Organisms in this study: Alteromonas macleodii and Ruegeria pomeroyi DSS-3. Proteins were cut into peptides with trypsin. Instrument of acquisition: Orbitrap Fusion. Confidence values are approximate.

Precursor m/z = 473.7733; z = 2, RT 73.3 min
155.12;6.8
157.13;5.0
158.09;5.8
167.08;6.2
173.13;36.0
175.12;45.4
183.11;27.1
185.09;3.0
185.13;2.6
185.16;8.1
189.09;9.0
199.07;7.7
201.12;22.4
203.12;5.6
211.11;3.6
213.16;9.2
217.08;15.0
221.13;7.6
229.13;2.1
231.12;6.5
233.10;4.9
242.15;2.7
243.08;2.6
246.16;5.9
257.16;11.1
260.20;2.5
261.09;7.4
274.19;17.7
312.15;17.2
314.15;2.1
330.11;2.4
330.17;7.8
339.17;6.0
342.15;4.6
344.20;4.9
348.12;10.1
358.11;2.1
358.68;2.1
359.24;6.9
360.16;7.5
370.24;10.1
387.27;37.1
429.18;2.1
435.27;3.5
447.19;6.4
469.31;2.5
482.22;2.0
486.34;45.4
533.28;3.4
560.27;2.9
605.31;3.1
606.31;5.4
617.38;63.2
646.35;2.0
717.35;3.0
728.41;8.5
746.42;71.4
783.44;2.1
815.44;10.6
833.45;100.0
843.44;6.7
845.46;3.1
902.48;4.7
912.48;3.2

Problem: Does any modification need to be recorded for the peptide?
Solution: No modifications to list.

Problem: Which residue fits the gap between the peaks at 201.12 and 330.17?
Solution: The distance between the peaks is 129.05, which fits the residue mass of glutamate (E), 129.04.

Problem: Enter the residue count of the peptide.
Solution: It has 8 residues.

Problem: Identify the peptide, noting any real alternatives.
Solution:
- LSEMVLVR, 0.99

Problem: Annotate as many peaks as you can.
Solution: y1 (175.12), y2 (274.19), y3 (387.27), y4 (486.34), y5 (617.38), y6 (746.42), y7 (833.45), b2 (201.12), b3 (330.17), b5 (560.27), y1-NH3 (158.09), y2-NH3 (257.16), y3-NH3 (370.24), y4-NH3 (469.31), y6-H2O (728.41), y7-H2O (815.44), b2-H2O (183.11), b3-H2O (312.15), a2 (173.13), int. VL-CO (185.16), int. SE-CO (189.09), int. SE-H2O (199.07), int. MV-CO (203.12), int. VL (213.16), int. SE (217.08), int. MV (231.12), int. EM-CO (233.10), int. EM-H2O (243.08), int. EM (261.09), int. SEM-H2O (330.11), int. EMV-H2O (342.15), int. MVL (344.20), int. SEM (348.12), int. EMV (360.16), int. SEMV (447.19)

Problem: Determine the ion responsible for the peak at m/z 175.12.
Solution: The signal at m/z 175.12 is annotated y1: the last residue (R), charge 1+.

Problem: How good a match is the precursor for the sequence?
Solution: Theoretical m/z = 473.7731, thus error = +0.3 ppm.